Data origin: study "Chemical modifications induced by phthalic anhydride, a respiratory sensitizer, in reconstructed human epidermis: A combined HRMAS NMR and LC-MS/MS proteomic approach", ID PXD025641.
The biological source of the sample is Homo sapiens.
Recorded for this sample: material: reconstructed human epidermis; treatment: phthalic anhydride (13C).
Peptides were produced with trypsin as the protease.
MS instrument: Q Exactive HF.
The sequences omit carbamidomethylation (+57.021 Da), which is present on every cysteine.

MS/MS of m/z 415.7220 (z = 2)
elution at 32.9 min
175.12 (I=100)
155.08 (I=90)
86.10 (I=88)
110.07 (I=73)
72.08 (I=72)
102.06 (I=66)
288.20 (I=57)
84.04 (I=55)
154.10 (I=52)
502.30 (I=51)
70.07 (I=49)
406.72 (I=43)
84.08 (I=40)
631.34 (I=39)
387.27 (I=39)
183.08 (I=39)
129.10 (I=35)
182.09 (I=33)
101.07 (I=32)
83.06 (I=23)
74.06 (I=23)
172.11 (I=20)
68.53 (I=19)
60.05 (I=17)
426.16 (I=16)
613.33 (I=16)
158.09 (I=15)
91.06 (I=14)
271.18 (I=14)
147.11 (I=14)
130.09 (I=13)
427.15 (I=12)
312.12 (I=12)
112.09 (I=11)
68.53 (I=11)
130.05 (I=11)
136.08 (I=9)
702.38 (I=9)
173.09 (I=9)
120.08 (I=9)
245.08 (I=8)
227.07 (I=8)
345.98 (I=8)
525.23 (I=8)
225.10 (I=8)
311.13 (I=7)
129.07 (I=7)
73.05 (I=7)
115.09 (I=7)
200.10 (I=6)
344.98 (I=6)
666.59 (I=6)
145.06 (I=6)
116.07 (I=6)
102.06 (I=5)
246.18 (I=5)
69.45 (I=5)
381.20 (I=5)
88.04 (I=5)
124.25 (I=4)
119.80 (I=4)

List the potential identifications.
QAEDVIR (99%)

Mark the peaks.
y1 (175.12) | y2 (288.20) | y3 (387.27) | y4 (502.30) | y5 (631.34) | y6 (702.38) | b2 (200.10) | y1-NH3 (158.09) | y2-NH3 (271.18) | y5-H2O (613.33) | b2-H2O (182.09) | b2-NH3 (183.08) | b3-H2O (311.13) | b3-NH3 (312.12) | b4-H2O (426.16) | b4-NH3 (427.15) | b5-H2O (525.23) | a1 (101.07) | a2 (172.11) | precursor-H2O^2 (406.72) | internal-ED-H2O (227.07) | internal-ED (245.08) | V immonium (72.08) | E-H2O immonium (84.04) | L/I immonium (86.10) | D immonium (88.04) | E immonium (102.06) | R-NH3 immonium (112.09)

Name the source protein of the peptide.
Dermokine (DMKN, Q6E0U4), residues 116 to 122.

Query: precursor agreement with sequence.
Against the calculated m/z of 415.7220, the error is +0.1 ppm.

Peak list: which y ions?
y1, y2, y3, y4, y5 and y6.

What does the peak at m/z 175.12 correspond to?
The identity of the m/z 175.12 peak is y1: the last residue (R), charge 1+.